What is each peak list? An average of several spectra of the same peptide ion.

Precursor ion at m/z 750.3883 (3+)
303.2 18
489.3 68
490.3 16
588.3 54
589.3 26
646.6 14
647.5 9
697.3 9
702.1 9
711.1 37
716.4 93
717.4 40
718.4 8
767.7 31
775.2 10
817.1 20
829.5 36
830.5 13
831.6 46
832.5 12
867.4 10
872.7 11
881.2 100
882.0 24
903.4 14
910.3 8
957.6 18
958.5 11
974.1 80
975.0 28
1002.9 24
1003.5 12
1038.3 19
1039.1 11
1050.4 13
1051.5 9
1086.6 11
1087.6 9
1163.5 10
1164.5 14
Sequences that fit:
1) KPEAYQWFLEQIQVWGAR (0.99)
Modified residues: none; Formula: C107H153N27O27; Intensity explained: 75%; Bond coverage: 11 of 17; From protein: T-protein (tyrA, P07023); Taxon: Escherichia coli
Fragment assignments: 303.2 (y3), 489.3 (y4), 588.3 (y5), 716.4 (y6), 829.5 (y7), 957.6 (y8), 1086.6 (y9), 903.4 (b7), 1050.4 (b8), 1163.5 (b9), 711.1 (b11++), 767.7 (b12++), 831.6 (b13++), 881.2 (b14++), 974.1 (b15++), 1002.9 (b16++), 1038.3 (b17++), 1003.5 (y16-H2O++), 702.1 (b11-H2O++), 490.3 (y4 isotope), 830.5 (y7 isotope), 958.5 (y8 isotope), 1051.5 (b8 isotope), 1087.6 (y9 isotope)

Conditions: Biological source: Escherichia coli. Method used for fragmentation: CID. MS2 resolution: low (0.5 m/z tolerance).